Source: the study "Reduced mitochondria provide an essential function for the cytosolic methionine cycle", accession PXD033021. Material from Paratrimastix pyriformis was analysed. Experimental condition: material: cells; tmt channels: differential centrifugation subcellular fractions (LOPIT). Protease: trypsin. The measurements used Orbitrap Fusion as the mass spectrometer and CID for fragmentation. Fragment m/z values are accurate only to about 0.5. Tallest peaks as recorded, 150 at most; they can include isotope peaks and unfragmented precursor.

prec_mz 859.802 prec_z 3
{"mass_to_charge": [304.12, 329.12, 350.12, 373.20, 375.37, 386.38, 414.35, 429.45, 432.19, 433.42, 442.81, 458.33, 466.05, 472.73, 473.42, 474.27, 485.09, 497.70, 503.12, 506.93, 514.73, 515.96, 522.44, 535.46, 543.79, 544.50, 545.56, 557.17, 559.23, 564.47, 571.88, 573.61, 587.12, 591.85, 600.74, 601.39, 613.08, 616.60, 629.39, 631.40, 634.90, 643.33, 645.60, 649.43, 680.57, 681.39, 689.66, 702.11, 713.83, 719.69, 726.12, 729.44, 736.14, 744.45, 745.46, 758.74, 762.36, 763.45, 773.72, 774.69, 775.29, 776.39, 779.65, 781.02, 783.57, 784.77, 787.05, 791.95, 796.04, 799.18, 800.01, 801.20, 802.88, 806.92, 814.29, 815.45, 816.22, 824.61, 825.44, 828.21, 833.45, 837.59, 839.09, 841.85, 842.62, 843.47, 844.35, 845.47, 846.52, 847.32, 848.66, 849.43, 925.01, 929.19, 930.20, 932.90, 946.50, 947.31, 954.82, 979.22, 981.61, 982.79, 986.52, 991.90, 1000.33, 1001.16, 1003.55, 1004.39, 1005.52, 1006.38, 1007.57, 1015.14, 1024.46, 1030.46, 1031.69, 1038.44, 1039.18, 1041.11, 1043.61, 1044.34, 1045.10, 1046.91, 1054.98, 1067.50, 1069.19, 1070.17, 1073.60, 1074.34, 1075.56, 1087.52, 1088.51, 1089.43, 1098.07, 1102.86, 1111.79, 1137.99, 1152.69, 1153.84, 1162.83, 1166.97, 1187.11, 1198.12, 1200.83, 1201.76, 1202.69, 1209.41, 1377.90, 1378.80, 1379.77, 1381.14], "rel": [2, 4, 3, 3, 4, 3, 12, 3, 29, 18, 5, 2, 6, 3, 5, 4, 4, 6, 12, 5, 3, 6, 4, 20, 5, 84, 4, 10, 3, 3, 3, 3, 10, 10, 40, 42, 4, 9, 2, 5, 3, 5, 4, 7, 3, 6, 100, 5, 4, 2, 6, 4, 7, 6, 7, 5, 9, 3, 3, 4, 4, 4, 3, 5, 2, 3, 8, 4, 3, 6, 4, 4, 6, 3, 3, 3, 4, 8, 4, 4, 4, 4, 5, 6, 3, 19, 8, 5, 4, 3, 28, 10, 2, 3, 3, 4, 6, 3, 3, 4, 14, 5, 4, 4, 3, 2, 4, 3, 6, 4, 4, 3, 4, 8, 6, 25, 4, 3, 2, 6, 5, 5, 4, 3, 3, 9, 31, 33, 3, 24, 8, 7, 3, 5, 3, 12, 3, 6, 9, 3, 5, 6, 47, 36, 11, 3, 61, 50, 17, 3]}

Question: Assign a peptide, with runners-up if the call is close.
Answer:
1. [+229.1629]-VGVSATTGQGIPQFFELLAGAER (0.99)

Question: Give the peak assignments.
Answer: 304.12: y2; 329.12: b1; 432.19: y4; 503.12: y5; 544.50: b10(2+); 591.85: b11-H2O(2+); 600.74: b11(2+); 616.60: y6; 643.33: b5; 689.66: y12(2+); 729.44: y7; 744.45: b6; 787.05: b14(2+); 981.61: b17(2+); 1005.52: y9; 1006.38: y9+i; 1030.46: b9; 1073.60: b19(2+); 1087.52: b10; 1088.51: b10+i; 1137.99: b21(2+); 1200.83: b11; 1201.76: b11+i; 1377.90: y12; 1378.80: y12+i

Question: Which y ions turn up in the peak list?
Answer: y2, y4, y5, y6, y7, y9 and y12.